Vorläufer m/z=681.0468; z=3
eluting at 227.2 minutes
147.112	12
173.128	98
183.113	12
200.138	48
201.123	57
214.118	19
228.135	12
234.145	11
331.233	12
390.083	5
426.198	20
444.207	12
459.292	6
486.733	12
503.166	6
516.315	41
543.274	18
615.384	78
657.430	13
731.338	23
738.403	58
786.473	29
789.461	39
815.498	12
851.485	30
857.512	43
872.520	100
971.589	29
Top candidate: AGDTVVISGAAGAVGSIVGQIAK, probable
Molecular formula: C88H153N25O30; Precursor mass error: -1.4 ppm; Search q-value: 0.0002; Protein match: Alcohol dehydrogenase, zinc-containing (PP_1816, Q88LW1); Neutral mass: 2040.119 Da
Peak labels: 147.112 is y1+, 200.138 is y2-H2O+, 201.123 is y2-NH3+, 228.135 is GAV internal, 331.233 is y3+, 426.198 is b5-H2O+, 444.207 is b5+, 459.292 is y4+, 516.315 is y5+, 543.274 is b6+, 615.384 is y6+, 815.498 is y8+, 872.520 is y9+, 971.589 is y10+

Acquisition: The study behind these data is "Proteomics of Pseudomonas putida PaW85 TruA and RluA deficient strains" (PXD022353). Sample species: Pseudomonas putida KT2440. The sample: strain: PaW85 (KT2440 isogenic); material: whole cells; genotype: rluA deletion; medium: M9 glucose + casamino acids; time: mid-log phase. Digestion protease: trypsin. Measured on LTQ Orbitrap XL.